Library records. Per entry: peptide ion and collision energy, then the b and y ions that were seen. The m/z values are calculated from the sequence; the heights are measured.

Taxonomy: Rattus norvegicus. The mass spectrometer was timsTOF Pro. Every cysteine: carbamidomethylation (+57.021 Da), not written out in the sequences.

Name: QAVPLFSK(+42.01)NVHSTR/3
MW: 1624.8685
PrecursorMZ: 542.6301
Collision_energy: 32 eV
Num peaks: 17
200.103 33 b2
276.167 31 y2
363.199 100 y3
442.241 36 y7^2
485.757 45 y8^2
500.258 67 y4
559.291 39 y9^2
599.326 44 y5
615.833 78 y10^2
664.359 71 y11^2
713.369 49 y6
713.894 39 y12^2
726.386 21 b13^2
883.474 16 y7
970.506 52 y8
1117.575 35 y9
1230.659 31 y10

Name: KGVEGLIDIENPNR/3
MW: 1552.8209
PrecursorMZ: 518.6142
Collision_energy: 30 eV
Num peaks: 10
386.215 81 y3
500.258 61 y4
584.340 100 b6
629.300 83 y5
697.424 92 b7
742.384 47 y6
812.451 68 b8
857.411 54 y7
925.535 40 b9
1054.578 18 b10

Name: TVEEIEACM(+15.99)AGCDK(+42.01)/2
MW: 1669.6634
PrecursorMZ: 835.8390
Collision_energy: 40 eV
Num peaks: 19
201.123 61 b2
304.150 96 y2
330.166 65 b3
459.209 60 b4
464.181 20 y3
521.202 100 y4
572.293 41 b5
592.240 39 y5
701.335 35 b6
739.275 76 y6
772.372 70 b7
899.306 48 y7
932.403 26 b8
970.343 15 y8
1079.438 43 b9
1099.385 18 y9
1150.475 14 b10
1212.469 21 y10
1341.512 52 y11

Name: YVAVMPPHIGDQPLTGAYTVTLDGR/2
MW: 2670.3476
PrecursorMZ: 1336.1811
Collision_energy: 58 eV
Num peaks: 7
564.285 83 b5
661.338 47 b6
761.415 100 y7
1008.534 56 b9
1052.537 34 y10
1153.585 30 y11
1308.641 34 b12

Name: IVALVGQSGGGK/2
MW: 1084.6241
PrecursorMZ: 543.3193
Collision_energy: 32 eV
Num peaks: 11
213.160 56 b2
284.197 27 b3
318.177 26 y4
397.281 23 b4
405.209 41 y5
533.268 28 y6
590.289 75 y7
689.358 100 y8
802.442 80 y9
873.479 72 y10
972.547 22 y11

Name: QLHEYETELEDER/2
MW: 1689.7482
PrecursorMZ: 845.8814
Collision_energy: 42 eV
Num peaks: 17
304.162 100 y2
379.209 24 b3
419.188 33 y3
508.251 76 b4
548.231 41 y4
661.315 42 y5
671.315 8 b5
790.358 39 y6
800.357 35 b6
891.405 56 y7
1020.448 58 y8
1030.448 31 b8
1143.532 6 b9
1183.511 38 y9
1312.554 51 y10
1387.601 19 b11
1449.613 22 y11

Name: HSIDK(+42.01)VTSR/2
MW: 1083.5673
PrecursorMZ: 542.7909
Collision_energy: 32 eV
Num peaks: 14
225.098 19 b2
262.151 27 y2
338.182 14 b3
363.199 4 y3
453.209 19 b4
462.267 16 y4
623.315 15 b5
632.373 100 y5
722.383 37 b6
747.400 46 y6
823.431 17 b7
860.484 52 y7
910.463 34 b8
947.516 97 y8

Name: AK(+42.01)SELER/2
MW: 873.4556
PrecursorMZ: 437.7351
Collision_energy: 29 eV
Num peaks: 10
242.150 6 b2
304.162 10 y2
329.182 18 b3
417.246 40 y3
458.225 9 b4
546.288 100 y4
571.309 5 b5
633.320 7 y5
700.351 5 b6
803.426 61 y6